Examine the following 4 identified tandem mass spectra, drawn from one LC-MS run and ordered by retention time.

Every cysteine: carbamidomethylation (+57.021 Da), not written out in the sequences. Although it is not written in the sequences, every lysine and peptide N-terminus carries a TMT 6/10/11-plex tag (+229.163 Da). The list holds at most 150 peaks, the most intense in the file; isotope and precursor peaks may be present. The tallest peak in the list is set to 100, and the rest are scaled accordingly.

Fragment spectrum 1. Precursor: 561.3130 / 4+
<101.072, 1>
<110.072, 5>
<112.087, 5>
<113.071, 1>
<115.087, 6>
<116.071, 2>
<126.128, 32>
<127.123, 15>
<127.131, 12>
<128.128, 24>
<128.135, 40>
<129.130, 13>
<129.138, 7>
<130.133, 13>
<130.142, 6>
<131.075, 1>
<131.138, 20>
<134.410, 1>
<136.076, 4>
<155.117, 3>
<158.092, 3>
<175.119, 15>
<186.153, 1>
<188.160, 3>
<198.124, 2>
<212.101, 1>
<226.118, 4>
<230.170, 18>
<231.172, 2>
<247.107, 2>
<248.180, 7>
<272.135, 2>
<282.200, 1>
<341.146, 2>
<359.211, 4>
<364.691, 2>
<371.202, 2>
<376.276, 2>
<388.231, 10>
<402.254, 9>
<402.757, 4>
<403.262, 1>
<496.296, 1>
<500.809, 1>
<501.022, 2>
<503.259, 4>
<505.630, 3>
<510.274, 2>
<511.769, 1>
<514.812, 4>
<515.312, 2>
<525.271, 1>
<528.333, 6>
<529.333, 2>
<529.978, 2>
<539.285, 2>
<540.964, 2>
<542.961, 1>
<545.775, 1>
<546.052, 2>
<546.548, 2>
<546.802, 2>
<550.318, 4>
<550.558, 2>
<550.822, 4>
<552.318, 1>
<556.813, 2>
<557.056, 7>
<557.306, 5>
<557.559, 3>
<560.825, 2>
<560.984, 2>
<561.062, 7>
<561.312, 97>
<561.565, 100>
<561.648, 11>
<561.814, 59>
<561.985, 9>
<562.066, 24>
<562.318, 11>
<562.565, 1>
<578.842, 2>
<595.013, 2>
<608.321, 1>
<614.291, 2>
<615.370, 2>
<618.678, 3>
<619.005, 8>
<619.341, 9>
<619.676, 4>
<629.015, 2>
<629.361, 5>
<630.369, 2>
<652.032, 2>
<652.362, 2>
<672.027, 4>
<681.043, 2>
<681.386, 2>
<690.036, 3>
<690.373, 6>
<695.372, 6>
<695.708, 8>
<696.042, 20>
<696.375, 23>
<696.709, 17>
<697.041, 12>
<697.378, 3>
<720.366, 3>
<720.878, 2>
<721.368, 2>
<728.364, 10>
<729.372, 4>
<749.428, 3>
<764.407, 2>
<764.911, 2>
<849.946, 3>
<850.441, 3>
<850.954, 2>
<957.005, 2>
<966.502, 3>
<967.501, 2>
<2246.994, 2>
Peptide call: ESKPQAGTTRPQDVNR
Chance of being right: 0.99
Annotation: 175.119 y(1); 388.231 y(3); 503.259 y(4); 728.364 y(6); 364.691 y(6)^2+; 720.366 y(13)^2+; 359.211 b(1); 402.254 b(3)^2+; 514.812 b(5)^2+; 550.318 b(6)^2+; 578.842 b(7)^2+; 629.361 b(8)^2+; 505.630 b(10)^3+; 619.005 b(13)^3+; 652.032 b(14)^3+; 690.036 b(15)^3+; 158.092 y(1)-NH3; 272.135 y(2)-NH3; 371.202 y(3)-NH3; 614.291 y(5)-NH3; 749.428 b(10)-NH3^2+; 556.813 p-H2O^4+; 557.056 p-NH3^4+; 561.312 p^4+; 341.146 int PQD; 101.072 imm(Q); 112.087 imm(R-NH3); 230.170 intact tag; 126.128 reporter ion; 127.123 reporter ion; 127.131 reporter ion; 128.128 reporter ion; 128.135 reporter ion; 129.130 reporter ion; 129.138 reporter ion; 130.133 reporter ion; 130.142 reporter ion; 131.138 reporter ion; 231.172 intact tag iso1; 402.757 b(3)^2+ iso1; 403.262 b(3)^2+ iso2; 515.312 b(5)^2+ iso1; 550.822 b(6)^2+ iso1; 557.306 p-NH3^4+ iso1; 557.559 p-NH3^4+ iso2; 561.565 p^4+ iso1; 561.814 p^4+ iso2; 562.066 p^4+ iso3; 619.341 b(13)^3+ iso1; 619.676 b(13)^3+ iso2; 652.362 b(14)^3+ iso1; 690.373 b(15)^3+ iso1; 729.372 y(6) iso1

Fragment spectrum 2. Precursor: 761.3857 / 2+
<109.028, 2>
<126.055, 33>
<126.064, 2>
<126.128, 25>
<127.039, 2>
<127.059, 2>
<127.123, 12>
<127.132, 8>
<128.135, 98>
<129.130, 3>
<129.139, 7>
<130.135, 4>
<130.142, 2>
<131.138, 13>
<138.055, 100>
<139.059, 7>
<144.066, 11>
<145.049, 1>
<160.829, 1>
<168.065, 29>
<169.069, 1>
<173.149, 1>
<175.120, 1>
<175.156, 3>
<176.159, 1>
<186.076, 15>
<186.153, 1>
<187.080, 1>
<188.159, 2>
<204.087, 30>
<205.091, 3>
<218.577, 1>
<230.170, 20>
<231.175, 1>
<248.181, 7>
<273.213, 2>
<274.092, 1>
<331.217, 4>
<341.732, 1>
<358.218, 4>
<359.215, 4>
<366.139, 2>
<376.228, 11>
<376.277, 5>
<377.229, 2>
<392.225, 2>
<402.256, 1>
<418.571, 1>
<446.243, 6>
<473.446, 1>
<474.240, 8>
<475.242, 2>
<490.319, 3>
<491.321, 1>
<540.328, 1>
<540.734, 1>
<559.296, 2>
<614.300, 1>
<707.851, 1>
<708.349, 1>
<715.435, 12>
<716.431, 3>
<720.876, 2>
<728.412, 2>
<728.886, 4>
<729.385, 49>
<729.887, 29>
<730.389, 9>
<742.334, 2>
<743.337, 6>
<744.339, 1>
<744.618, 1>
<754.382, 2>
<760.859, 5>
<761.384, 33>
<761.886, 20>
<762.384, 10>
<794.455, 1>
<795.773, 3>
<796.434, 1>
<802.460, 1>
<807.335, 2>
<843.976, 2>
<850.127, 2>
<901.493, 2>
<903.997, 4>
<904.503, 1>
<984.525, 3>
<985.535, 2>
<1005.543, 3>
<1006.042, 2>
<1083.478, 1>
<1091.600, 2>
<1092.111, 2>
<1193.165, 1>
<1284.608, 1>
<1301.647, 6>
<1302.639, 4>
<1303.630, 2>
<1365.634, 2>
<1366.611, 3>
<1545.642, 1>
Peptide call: EDM[Oxidation]GEPQNK
Chance of being right: 0.90
Annotation: 376.277 y(1); 490.319 y(2); 715.435 y(4); 358.218 y(4)^2+; 901.493 y(6); 359.215 b(1); 474.240 b(2); 807.335 b(5); 984.525 y(7)-CH4SO; 614.300 b(4)-CH4SO; 743.337 b(5)-CH4SO; 331.217 a(1); 446.243 a(2); 729.385 p-CH4SO^2+; 761.384 p^2+; 230.170 intact tag; 126.128 reporter ion; 127.123 reporter ion; 127.132 reporter ion; 128.135 reporter ion; 129.130 reporter ion; 129.139 reporter ion; 130.135 reporter ion; 130.142 reporter ion; 131.138 reporter ion; 231.175 intact tag iso1; 475.242 b(2) iso1; 491.321 y(2) iso1; 729.887 p-CH4SO^2+ iso1; 730.389 p-CH4SO^2+ iso2; 744.339 b(5)-CH4SO iso1; 761.886 p^2+ iso1; 762.384 p^2+ iso2; 985.535 y(7)-CH4SO iso1

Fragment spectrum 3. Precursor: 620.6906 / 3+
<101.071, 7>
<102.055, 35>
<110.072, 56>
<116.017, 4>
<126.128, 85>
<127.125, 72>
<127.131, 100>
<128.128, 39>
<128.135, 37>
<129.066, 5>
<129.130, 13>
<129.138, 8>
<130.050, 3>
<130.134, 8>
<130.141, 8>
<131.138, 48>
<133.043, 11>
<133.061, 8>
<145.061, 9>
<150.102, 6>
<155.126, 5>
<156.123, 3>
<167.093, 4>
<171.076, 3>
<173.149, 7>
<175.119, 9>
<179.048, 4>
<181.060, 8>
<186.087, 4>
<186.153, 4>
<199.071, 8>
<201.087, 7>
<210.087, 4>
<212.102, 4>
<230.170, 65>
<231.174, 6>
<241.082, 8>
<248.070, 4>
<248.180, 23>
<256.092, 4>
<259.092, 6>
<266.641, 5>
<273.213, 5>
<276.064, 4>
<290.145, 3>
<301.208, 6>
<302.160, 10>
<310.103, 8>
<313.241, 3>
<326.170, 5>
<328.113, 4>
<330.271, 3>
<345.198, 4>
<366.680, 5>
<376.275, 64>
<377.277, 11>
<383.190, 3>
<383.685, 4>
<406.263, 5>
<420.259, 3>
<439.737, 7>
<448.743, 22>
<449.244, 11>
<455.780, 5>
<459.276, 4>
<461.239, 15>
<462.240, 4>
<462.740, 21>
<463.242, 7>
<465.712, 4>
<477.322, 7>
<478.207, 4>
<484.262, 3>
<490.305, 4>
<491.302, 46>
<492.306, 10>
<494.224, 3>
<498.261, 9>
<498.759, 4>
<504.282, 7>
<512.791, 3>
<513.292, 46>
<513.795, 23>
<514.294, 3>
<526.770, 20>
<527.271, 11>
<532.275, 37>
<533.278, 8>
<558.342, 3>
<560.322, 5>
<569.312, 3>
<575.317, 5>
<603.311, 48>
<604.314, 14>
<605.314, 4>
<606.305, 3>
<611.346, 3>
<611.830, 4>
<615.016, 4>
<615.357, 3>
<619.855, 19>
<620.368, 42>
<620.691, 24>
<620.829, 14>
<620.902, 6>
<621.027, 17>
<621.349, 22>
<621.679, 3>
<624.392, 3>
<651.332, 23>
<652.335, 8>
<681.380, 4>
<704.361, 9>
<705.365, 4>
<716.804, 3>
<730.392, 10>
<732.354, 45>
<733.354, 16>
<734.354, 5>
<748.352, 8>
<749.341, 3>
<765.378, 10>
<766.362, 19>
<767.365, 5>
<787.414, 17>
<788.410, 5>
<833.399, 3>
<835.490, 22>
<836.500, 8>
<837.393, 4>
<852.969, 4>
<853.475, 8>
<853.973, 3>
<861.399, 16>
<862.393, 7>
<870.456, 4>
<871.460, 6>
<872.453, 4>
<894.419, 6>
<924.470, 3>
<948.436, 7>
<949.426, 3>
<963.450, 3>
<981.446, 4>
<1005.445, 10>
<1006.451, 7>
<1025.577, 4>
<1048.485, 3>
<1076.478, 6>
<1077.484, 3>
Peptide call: DKHADPNFTK
Chance of being right: 0.99
Annotation: 376.275 y(1); 477.322 y(2); 624.392 y(3); 835.490 y(5); 345.198 b(1); 420.259 b(3)^2+; 455.780 b(4)^2+; 1025.577 b(5); 513.292 b(5)^2+; 504.282 b(5)-H2O^2+; 615.016 p-NH3^3+; 620.691 p^3+; 110.072 imm(H); 230.170 intact tag; 126.128 reporter ion; 127.125 reporter ion; 127.131 reporter ion; 128.128 reporter ion; 128.135 reporter ion; 129.130 reporter ion; 129.138 reporter ion; 130.134 reporter ion; 130.141 reporter ion; 131.138 reporter ion; 231.174 intact tag iso1; 377.277 y(1) iso1; 513.795 b(5)^2+ iso1; 514.294 b(5)^2+ iso2; 615.357 p-NH3^3+ iso1; 621.027 p^3+ iso1; 836.500 y(5) iso1

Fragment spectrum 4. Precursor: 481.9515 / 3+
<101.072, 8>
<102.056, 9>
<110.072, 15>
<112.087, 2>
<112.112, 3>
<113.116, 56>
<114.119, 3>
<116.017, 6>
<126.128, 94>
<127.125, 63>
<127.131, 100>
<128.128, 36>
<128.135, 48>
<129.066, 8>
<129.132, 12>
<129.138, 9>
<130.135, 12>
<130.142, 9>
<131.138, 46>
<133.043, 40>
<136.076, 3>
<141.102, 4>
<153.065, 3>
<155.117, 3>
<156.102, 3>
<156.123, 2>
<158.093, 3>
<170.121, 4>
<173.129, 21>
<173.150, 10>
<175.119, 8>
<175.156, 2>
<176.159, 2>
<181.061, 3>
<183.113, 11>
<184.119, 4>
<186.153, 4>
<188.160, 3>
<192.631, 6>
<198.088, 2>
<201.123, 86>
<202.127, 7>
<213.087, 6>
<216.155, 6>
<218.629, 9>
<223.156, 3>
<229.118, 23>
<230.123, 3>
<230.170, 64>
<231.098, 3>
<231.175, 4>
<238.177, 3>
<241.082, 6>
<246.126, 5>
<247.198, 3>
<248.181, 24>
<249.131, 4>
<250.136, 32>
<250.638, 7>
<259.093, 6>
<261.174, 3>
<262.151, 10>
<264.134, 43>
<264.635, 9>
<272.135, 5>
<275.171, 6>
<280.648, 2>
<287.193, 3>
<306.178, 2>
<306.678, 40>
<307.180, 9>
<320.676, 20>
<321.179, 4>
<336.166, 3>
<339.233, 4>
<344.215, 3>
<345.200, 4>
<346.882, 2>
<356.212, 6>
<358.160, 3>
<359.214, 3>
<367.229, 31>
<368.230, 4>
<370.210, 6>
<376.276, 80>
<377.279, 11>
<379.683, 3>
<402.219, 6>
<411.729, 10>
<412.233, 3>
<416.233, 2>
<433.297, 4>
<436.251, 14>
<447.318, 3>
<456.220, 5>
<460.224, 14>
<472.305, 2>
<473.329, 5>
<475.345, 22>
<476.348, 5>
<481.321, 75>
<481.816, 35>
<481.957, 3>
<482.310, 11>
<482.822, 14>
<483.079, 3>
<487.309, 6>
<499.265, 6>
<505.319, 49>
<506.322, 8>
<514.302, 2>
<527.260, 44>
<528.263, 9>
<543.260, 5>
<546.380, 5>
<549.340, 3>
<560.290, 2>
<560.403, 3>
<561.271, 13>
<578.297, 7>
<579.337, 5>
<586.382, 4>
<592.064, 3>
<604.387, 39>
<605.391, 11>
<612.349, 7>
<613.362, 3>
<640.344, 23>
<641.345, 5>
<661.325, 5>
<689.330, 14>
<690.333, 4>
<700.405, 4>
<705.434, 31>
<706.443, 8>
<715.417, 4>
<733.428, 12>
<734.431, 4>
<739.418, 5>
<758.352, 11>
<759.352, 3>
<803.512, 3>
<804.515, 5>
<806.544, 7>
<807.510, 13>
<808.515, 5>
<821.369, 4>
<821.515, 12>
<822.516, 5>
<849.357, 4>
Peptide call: HCLVTVEK
Chance of being right: 0.99
Annotation: 376.276 y(1); 505.319 y(2); 604.387 y(3); 705.434 y(4); 367.229 b(1); 184.119 b(1)^2+; 527.260 b(2); 264.134 b(2)^2+; 640.344 b(3); 320.676 b(3)^2+; 739.418 b(4); 370.210 b(4)^2+; 487.309 y(2)-H2O; 586.382 y(3)-H2O; 344.215 y(4)-H2O^2+; 411.729 b(5)-H2O^2+; 339.233 a(1); 499.265 a(2); 612.349 a(3); 102.056 imm(E); 110.072 imm(H); 133.043 imm(C(cam)); 230.170 intact tag; 126.128 reporter ion; 127.125 reporter ion; 127.131 reporter ion; 128.128 reporter ion; 128.135 reporter ion; 129.132 reporter ion; 129.138 reporter ion; 130.135 reporter ion; 130.142 reporter ion; 131.138 reporter ion; 231.175 intact tag iso1; 264.635 b(2)^2+ iso1; 321.179 b(3)^2+ iso1; 368.230 b(1) iso1; 377.279 y(1) iso1; 412.233 b(5)-H2O^2+ iso1; 506.322 y(2) iso1; 528.263 b(2) iso1; 605.391 y(3) iso1; 641.345 b(3) iso1; 706.443 y(4) iso1

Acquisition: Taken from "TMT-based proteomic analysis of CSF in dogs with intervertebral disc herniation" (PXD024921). Origin (species): Canis lupus familiaris. Sample details: material: cerebrospinal fluid; multiplexed groups: intervertebral disc herniation and healthy control, with pooled internal standard. Digest: trypsin. The peptides were measured on Q Exactive Plus.